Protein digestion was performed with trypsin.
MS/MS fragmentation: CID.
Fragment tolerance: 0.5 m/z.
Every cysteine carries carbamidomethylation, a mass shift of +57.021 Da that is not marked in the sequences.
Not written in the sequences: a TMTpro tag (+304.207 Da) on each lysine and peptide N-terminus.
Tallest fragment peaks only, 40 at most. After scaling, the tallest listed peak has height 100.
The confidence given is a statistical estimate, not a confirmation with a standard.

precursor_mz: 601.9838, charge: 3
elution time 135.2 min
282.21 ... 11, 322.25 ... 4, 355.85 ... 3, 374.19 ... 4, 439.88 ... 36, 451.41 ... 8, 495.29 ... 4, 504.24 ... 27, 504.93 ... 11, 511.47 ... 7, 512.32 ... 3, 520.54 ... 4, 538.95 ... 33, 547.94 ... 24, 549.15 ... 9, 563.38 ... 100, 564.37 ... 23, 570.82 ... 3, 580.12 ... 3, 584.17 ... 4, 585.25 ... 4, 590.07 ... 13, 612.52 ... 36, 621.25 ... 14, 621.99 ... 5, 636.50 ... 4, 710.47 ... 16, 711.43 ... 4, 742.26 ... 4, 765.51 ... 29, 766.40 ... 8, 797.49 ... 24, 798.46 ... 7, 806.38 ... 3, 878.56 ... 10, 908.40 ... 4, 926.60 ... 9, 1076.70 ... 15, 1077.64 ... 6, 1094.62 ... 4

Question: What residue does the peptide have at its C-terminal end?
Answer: That is arginine (R).

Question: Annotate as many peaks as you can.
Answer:
563.38	y5
612.52	b8-H2O^2
439.88	b5^2
538.95	b7-H2O^2
765.51	b4
504.24	b6^2
797.49	y7
547.94	b7^2
564.37	y5 iso1
710.47	y6
1076.70	b7-H2O
621.25	b8^2
282.21	y5^2
878.56	b5
926.60	y8
766.40	b4 iso1
798.46	y7 iso1
511.47	y9-H2O^2
1077.64	b7-H2O iso1
711.43	y6 iso1
520.54	y9^2
636.50	b3
1094.62	b7
322.25	y2
355.85	y6^2

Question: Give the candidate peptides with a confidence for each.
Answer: LMSELESFPGSFR
Assignment confidence: high, 99%
Close rivals: none

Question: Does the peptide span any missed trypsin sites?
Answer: None.

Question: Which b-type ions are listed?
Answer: b3, b4, b5, b6, b7 and b8.

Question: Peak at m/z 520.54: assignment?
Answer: The signal at m/z 520.54 corresponds to y9^2, namely the last 9 residues (LESFPGSFR), charge 2+.